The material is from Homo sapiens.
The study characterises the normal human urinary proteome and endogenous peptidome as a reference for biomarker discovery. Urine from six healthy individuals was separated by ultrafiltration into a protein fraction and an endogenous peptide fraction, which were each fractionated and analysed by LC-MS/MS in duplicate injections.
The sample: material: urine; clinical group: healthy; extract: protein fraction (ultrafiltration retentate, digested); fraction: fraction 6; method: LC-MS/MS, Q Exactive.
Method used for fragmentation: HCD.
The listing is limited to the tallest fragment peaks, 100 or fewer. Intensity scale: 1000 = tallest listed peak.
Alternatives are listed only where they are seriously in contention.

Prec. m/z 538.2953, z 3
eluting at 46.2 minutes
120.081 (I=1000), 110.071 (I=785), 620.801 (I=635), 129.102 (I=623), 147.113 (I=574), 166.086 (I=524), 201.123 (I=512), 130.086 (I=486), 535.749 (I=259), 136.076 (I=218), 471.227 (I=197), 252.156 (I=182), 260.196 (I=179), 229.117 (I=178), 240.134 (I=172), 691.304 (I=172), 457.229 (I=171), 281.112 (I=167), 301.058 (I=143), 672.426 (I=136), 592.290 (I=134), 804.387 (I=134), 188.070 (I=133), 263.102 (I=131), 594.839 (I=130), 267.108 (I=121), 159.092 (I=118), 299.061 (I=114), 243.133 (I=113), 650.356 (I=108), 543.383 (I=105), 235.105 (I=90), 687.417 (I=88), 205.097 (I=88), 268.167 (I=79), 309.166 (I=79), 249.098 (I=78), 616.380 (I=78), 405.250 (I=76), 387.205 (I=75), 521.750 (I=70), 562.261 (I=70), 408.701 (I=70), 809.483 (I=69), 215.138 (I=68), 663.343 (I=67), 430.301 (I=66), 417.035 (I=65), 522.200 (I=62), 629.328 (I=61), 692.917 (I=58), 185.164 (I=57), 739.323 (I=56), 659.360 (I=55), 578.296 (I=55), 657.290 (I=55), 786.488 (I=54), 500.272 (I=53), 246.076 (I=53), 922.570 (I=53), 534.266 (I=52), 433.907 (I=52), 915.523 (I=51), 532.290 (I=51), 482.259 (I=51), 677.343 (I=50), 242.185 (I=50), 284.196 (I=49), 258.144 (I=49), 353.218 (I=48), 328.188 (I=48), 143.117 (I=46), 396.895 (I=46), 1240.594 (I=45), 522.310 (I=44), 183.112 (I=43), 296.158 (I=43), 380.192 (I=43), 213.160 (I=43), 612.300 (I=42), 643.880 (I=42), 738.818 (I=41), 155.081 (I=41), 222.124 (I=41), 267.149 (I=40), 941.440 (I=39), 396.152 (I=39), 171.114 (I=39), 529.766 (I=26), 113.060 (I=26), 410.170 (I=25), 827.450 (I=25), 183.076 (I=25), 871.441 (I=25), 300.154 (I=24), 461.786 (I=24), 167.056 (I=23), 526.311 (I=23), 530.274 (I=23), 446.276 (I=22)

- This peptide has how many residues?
  It has 14 residues.

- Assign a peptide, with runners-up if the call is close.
  1. (-17.03)-QAIEHELHELGLLK (0.99)

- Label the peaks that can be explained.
  y1: 147.113
y2: 260.196
y4: 430.301
y5: 543.383
y6: 672.426
y7: 809.483
y7(2+): 405.250
y8: 922.570
y8(2+): 461.786
y9(2+): 526.311
y10(2+): 594.839
y11(2+): 659.360
b2: 183.076
b3: 296.158
b5: 562.261
b6: 691.304
b7: 804.387
b8: 941.440
b8(2+): 471.227
b9(2+): 535.749
b10(2+): 592.290
b11: 1240.594
b11(2+): 620.801
b12(2+): 677.343
y1-H2O: 129.102
y1-NH3: 130.086
y2-H2O: 242.185
y11-H2O(2+): 650.356
a2: 155.081
a3: 268.167
a5: 534.266
precursor-H2O(3+): 532.290
int. LG-CO: 143.117
int. LG: 171.114
int. IE-CO: 215.138
int. IE: 243.133
int. EH-H2O: 249.098
int. EH: 267.108
int. LGL: 284.196
int. ELG: 300.154
int. IEH: 380.192
int. EHE: 396.152
H immonium: 110.071
Likely co-fragmented peptide: DLVLEKEVAGLWIK [z=3] - b2 229.117, b3 328.188, y3 446.276, y5 616.380, y6 687.417, y7 786.488, b7 827.450, y8 915.523